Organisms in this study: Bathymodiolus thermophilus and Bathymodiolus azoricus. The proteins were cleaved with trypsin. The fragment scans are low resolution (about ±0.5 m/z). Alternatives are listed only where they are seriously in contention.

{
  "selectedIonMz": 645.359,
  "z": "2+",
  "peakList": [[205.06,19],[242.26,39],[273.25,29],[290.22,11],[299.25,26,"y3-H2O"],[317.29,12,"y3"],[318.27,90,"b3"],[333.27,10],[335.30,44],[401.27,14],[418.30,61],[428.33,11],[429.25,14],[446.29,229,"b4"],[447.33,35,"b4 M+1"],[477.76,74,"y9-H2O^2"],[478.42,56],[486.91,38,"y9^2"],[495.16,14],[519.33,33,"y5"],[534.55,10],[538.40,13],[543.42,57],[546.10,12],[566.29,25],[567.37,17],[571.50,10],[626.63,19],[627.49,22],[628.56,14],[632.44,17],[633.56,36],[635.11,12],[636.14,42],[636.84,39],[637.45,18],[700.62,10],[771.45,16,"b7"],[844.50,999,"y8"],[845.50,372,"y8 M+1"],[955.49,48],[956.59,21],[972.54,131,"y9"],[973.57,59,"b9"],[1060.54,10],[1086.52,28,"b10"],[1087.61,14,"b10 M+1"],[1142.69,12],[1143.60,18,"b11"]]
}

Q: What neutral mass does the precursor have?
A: It comes to 1288.703 Da, via (m/z − 1.00728) × 2.

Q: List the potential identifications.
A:
* FGIQPDLTTLGK [0.99]

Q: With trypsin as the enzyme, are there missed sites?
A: Missed sites: 0.